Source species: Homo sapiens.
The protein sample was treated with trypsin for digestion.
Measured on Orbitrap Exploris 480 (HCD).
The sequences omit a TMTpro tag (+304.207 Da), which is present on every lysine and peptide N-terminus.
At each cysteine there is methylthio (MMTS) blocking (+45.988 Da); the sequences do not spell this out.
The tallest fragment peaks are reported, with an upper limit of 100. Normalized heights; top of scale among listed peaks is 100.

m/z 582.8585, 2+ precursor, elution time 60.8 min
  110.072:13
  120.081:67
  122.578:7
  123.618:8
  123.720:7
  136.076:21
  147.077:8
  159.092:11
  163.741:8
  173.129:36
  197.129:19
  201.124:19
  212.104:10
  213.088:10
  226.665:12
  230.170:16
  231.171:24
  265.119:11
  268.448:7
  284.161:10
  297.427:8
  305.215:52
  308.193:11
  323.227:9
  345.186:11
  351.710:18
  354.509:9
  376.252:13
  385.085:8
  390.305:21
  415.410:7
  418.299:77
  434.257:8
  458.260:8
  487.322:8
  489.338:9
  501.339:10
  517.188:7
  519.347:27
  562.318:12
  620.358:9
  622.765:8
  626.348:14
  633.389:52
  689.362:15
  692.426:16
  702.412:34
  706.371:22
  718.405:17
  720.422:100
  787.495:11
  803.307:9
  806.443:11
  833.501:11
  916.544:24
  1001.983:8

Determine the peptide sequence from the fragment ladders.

The precursor at m/z 582.8585 with charge 2+ has a neutral mass of 1163.702 Da.

b ladder (N-terminus first), start = proton (1.007):
b1 418.299: +417.292 = L/I with the terminal +304.21
b2 519.347: +101.048 = T
b3 633.389: +114.042 = N
b4 720.422: +87.033 = S
b5 833.501: +113.079 = L/I
From the last b ion up to MH+ less water: 313.20 = an unresolved gap

These singly charged ions give only part of the sequence: LTNSL<gap 313.20>. L is written for L/I.

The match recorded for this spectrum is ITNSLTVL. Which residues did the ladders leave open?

The gap of 313.20 is TVL, calculated 313.200.
Calculated mass 1163.709 Da; observed 1163.702 Da.

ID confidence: secure, 98%
Matched peaks: 231.171 is y2, 418.299 is b1, 519.347 is b2, 633.389 is b3, 720.422 is b4, 833.501 is b5, 501.339 is b2-H2O, 702.412 is b4-H2O, 916.544 is b6-H2O, 390.305 is a1, 692.426 is a4, 305.215 is cleaved tag